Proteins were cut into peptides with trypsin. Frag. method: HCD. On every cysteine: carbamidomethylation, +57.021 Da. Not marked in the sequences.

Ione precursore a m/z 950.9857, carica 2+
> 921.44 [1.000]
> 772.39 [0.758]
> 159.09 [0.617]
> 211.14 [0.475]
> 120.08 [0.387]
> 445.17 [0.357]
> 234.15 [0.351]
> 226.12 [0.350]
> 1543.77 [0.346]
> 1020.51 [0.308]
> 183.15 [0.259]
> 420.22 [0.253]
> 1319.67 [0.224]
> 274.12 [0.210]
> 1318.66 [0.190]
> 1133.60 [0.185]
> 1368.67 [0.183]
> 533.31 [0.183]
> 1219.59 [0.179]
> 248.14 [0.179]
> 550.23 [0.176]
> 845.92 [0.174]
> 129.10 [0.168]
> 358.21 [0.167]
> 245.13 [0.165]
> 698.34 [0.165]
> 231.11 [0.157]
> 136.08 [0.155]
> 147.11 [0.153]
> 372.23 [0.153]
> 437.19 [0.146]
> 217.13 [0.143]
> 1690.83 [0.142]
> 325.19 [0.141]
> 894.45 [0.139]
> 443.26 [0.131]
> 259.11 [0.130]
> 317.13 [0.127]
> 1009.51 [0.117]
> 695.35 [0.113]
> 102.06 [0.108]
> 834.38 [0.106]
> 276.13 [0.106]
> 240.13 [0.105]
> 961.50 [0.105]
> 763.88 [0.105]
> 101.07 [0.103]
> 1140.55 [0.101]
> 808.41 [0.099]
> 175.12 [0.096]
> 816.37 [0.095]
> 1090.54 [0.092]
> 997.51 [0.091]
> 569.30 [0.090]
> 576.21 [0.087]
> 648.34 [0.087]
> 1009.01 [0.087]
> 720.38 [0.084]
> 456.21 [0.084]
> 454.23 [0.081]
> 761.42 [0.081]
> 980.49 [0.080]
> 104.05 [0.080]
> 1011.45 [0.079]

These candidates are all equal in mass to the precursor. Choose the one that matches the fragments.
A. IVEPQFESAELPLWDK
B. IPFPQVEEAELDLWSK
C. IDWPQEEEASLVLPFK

IPFPQVEEAELDLWSK, labeled B.

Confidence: almost certain
Ion assignments: y13²⁺ (772.39), imm. W (159.09), b2 (211.14), imm. F (120.08), y2 (234.15), PQ internal (226.12), y13 (1543.77), a2 (183.15), y3 (420.22), y11 isotope (1319.67), y11 (1318.66), b12 (1368.67), y4 (533.31), y10 (1219.59), y14²⁺ (845.92), y1-H2O (129.10), b3 (358.21), PF internal (245.13), y1 (147.11), PF-CO internal (217.13), y14 (1690.83), PQV internal (325.19), y15²⁺ (894.45), imm. E (102.06), y8 (961.50), y13-NH3²⁺ (763.88), imm. Q (101.07), b10 (1140.55), y9 (1090.54), y5 (648.34), PQVE internal (454.23), y6 (761.42)
Likely also present: QFEGMQLPAASELEWLVPEHDAPQK (3+), giving b2 (276.13), y3 (372.23), y4 (443.26), y6 (695.35), y8 (921.44), y9 (1020.51), y10 (1133.60)